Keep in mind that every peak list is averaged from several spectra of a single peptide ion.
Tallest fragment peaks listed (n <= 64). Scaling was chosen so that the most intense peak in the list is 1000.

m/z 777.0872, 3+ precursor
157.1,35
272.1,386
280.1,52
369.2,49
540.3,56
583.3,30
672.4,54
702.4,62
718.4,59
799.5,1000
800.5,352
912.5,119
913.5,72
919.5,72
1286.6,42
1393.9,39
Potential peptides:
* AMLNLEYTPSPSLLPVQSQLK: 0.90
Calculated monoisotopic mass: 2328.2399 Da
Intensity explained: 86%
Taxon: Escherichia coli
Residues the ladder does not order: A1-L5, Y7-T8, P9-L13, V16-K21
Peak labels: b5²⁺ at 272.1 | b6 at 672.4 | y6 at 702.4 | y7 at 799.5 | y7 M+1 at 800.5 | y8 at 912.5 | y8 M+1 at 913.5 | b12-H2O at 1286.6 | y13 at 1393.9

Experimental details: The origin of the sample is Escherichia coli. The data were collected using HCD fragmentation. Low-resolution MS/MS; allow 0.5 m/z on fragment masses.